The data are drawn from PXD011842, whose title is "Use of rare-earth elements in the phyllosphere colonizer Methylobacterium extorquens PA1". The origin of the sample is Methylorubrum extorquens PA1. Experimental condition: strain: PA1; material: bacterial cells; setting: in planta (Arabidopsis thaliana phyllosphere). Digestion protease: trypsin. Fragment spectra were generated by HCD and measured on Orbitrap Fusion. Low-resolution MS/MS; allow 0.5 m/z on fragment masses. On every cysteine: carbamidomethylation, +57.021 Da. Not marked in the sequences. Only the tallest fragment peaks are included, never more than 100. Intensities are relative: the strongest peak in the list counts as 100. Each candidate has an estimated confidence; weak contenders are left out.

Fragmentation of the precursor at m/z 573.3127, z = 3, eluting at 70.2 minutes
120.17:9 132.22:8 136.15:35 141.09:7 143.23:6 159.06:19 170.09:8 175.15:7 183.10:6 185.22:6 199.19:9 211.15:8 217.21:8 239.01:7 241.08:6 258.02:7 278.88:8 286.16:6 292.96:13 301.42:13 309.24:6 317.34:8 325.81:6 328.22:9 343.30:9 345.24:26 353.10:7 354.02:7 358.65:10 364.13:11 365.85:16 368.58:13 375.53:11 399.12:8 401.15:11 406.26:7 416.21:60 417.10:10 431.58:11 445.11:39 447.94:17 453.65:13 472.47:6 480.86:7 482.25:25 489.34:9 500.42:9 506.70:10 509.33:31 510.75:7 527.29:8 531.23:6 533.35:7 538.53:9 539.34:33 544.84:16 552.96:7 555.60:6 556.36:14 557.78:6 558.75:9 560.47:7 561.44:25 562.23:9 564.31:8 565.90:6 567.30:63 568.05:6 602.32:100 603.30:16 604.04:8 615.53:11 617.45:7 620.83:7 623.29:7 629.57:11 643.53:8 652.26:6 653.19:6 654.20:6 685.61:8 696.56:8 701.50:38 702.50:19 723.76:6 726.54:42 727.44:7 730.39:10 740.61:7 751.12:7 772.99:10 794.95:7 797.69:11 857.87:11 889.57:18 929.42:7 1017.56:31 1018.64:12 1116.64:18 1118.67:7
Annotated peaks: y1 +R = 175.15 | y3 +AV = 345.24 | y4 +A = 416.21 | y5 +W = 602.32 | y6 +V = 701.50 | b3 +LMR = 401.15 | b6 +PLD = 726.54 | b7 +Y = 889.57 | b7++ = 445.11 | b8 +Q = 1017.56 | b8++ = 509.33 | b9 +V = 1116.64 | b9++ = 558.75 | y3-NH3 = 328.22 | b8-H2O++ = 500.42 | a2 = 217.21 | precursor-H2O+++ = 567.30 | imm Y = 136.15 | imm W = 159.06 | y4 isotope = 417.10 | y5 isotope = 603.30 | y6 isotope = 702.50 | b6 isotope = 727.44 | b8 isotope = 1018.64
Possible peptides:
1) LMRPLDYQVWAAVR [99%]
PTMs: none
Bond coverage: 8 of 13
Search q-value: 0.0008